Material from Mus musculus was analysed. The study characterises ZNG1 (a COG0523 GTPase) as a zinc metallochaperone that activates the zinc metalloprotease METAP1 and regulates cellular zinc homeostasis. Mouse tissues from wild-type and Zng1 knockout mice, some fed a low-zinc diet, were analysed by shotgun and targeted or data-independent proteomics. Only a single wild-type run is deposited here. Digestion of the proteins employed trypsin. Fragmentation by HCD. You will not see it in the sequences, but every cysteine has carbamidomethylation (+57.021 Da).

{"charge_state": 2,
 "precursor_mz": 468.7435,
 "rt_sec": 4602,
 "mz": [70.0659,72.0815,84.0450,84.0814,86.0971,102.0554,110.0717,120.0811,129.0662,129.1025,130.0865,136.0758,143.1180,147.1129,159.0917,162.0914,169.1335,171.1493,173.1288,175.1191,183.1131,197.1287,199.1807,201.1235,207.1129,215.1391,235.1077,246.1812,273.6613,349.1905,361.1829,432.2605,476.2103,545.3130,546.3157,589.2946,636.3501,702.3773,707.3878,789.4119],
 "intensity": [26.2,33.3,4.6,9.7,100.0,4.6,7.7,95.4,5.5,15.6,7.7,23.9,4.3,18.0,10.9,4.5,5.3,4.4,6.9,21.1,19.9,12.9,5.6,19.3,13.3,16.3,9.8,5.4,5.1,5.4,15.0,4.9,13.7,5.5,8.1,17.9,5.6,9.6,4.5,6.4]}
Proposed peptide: FSILDADR (99%)
Mods: none; Formula: C41H65N11O14; Precursor mass error: +1.3 ppm; Matched intensity: 57%; Bond coverage: 6 of 7; Taxon: Mus musculus; Measured neutral mass: 935.472 Da
Ions assigned: 175.1191 = y1 +R; 361.1829 = y3 +AD; 476.2103 = y4 +D; 589.2946 = y5 +L; 702.3773 = y6 +I; 789.4119 = y7 +S; 235.1077 = b2 +FS; 207.1129 = a2; 173.1288 = internal-SI-28; 183.1131 = internal-SI-18; 201.1235 = internal-SI; 86.0971 = imm(L/I); 120.0811 = imm(F)